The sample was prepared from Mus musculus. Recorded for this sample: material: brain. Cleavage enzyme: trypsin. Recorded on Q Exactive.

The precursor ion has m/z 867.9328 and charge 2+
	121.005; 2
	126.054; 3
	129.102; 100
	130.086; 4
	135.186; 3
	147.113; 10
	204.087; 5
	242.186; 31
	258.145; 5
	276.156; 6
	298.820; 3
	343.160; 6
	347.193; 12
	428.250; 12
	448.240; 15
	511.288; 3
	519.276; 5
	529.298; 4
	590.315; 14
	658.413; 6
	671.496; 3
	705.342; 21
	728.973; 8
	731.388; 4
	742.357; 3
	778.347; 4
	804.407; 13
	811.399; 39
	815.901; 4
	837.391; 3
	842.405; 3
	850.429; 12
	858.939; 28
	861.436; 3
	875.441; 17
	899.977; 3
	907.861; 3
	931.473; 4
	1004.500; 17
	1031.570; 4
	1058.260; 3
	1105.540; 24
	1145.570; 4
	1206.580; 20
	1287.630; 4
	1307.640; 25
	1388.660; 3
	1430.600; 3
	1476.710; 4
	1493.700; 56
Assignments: y1-H2O = 129.102, y15 = 1493.700, y16++ = 811.399, b2 = 242.186, p-H2O++ = 858.939, y13 = 1307.640, y11 = 1105.540, y7 = 705.342, y12 = 1206.580, y9 = 875.441, y10 = 1004.500, y4 = 448.240, y6 = 590.315, y8 = 804.407, y3 = 347.193, b4 = 428.250, y1 = 147.113, y2 = 276.156, y2-H2O = 258.145, y5 = 519.276, y1-NH3 = 130.086, b5 = 529.298, b7 = 731.388, b9 = 931.473, b11 = 1145.570, b13 = 1287.630, b5-H2O = 511.288
Putative peptide: LKGETTTEAVDAATAEK
Confidence: 0.90
Alternative assignments: none
Mods: none
Mass error: -10.0 ppm
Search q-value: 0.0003
Neutral mass: 1733.851 Da
Specificity: one end was not made by the enzyme
Order not fixed by the main ion series: G3-E4